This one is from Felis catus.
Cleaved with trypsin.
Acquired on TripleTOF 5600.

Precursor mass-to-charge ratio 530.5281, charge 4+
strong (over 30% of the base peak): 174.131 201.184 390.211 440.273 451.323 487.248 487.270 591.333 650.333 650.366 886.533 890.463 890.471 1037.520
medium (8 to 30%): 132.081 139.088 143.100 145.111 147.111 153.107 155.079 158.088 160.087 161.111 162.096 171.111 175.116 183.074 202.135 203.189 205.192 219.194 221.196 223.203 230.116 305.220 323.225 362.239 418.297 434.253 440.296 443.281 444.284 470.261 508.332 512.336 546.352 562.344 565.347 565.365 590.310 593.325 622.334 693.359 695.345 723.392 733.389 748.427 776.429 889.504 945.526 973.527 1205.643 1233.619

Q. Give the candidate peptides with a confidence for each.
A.
  [iTRAQ8plex]-RWENM[Oxidation]PVSQALPTNR, probability 0.90

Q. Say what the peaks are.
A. 158.09 = y1-NH3; 175.12 = y1; 390.21 = y3; 487.27 = y4; 748.43 = a3; 776.43 = b3; 890.47 = b4; 1037.52 = b5; 1233.62 = b7